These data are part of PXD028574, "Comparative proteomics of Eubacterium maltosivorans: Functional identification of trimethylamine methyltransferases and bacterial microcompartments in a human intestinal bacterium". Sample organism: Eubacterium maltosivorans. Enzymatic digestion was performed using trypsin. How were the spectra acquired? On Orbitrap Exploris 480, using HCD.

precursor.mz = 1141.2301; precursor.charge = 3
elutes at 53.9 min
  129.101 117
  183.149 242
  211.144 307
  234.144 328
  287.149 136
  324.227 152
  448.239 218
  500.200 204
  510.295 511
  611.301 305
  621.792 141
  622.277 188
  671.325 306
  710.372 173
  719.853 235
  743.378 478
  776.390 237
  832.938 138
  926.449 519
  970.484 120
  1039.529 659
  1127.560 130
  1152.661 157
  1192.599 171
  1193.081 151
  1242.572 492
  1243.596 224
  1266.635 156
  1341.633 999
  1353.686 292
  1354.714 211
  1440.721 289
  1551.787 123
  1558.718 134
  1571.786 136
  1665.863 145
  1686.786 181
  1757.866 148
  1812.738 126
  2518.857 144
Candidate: FRPDNLPETGDVPLIADMSSNILSEVYDVSK
Match probability: 0.99
Also possible: nothing close
Modifications: none
Chemical formula: C150H237N37O52S
Matched intensity: 81%
Backbone bonds with an ion: 18 of 30
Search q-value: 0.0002
Source protein: Phosphoserine aminotransferase (serC, A0A4P9CB50)
Observed mass: 3420.668 Da
Order taken from the database: F1-L6, P7-G10, N21-I22, S24-E25, D28-V29, S30-K31
Annotated peaks: y2 at 234.14; y4 at 448.24; y5 at 611.30; y6 at 710.37; y8 at 926.45; y9 at 1039.53; y11 at 1266.64; y12 at 1353.69; y13 at 1440.72; y14 at 1571.79; y15 at 1686.79; b6 at 743.38; b10 at 1127.56; b11 at 1242.57; b11++ at 621.79; b12 at 1341.63; b12++ at 671.33; b13++ at 719.85; b14 at 1551.79; b14++ at 776.39; b15++ at 832.94; y1-H2O at 129.10; b2-NH3 at 287.15; internal-LP-CO at 183.15; internal-LP at 211.14; internal-PLI at 324.23; internal-PETGD at 500.20; internal-PLIAD at 510.30